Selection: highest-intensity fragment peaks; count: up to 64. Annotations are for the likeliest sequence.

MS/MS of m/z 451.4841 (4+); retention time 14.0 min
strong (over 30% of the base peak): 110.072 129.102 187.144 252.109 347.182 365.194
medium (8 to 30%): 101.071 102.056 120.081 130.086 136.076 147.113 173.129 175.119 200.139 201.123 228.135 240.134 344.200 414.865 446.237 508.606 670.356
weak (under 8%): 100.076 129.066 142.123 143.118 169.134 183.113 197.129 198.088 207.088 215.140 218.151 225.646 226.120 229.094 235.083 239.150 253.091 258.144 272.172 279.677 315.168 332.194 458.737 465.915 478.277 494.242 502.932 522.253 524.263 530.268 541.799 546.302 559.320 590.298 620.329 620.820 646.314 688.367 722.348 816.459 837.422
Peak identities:
m/z 147.11: y1
m/z 218.15: y2
m/z 332.19: y3
m/z 446.24: y4
m/z 559.32: y5
m/z 688.37: y6
m/z 816.46: y7
m/z 252.11: b2
m/z 365.19: b3
m/z 478.28: b4
m/z 722.35: b6
m/z 494.24: b8^2
m/z 129.10: y1-H2O
m/z 130.09: y1-NH3
m/z 200.14: y2-H2O
m/z 201.12: y2-NH3
m/z 315.17: y3-NH3
m/z 670.36: y6-H2O
m/z 235.08: b2-NH3
m/z 347.18: b3-H2O
m/z 590.30: b5-NH3
m/z 228.14: internal NL
m/z 229.09: internal NN
m/z 240.13: internal KE-H2O
m/z 258.14: internal KE
m/z 101.07: Imm-Q
m/z 102.06: Imm-E
m/z 110.07: Imm-H
Best match: HNLIEDHQKELNNAK
Match confidence: confident
Modifications: none | Formula: C76H123N25O26 | Calculated mass: 1801.9071 Da | Backbone bonds with an ion: 11 of 14 | From protein: Pericentrin (PCNT, O95613) | Measured neutral mass: 1801.907 Da

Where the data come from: The sample was prepared from Homo sapiens. Centrosomes purified from human material in two independent preparations; proteins analysed by nanoLC-MS/MS on a Q Exactive. The sample: material: purified centrosomes; extract: centrosome fraction; method: nanoLC-MS/MS, Q Exactive. Enzymatic digestion was performed using trypsin. Peptides were fragmented with HCD.